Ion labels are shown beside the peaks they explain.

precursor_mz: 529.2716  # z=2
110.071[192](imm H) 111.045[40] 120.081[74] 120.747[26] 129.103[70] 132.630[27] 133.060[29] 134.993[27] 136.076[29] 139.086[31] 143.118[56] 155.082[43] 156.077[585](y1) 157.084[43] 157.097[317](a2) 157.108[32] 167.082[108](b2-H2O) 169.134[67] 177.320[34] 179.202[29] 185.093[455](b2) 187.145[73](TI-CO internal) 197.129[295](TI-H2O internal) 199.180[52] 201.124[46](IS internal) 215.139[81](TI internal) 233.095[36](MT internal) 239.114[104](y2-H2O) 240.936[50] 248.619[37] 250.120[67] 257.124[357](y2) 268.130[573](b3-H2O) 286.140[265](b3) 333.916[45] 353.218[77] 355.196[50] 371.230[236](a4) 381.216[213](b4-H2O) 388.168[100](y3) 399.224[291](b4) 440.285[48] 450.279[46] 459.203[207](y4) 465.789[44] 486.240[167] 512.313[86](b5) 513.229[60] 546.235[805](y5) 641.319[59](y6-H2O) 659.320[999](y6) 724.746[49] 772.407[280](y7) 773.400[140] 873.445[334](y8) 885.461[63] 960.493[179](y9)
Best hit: PSTIISAMTH
Estimated probability: 99%
Close rivals: n/a
Theoretical neutral mass: 1056.5274 Da
Mass error: +1.2 ppm
Backbone bonds with an ion: 9 of 9
From protein: Inactive polypeptide N-acetylgalactosaminyltransferase-like protein 5 (GALNTL5, Q7Z4T8)

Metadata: The sample under study is from Homo sapiens. Fragmentation type: HCD.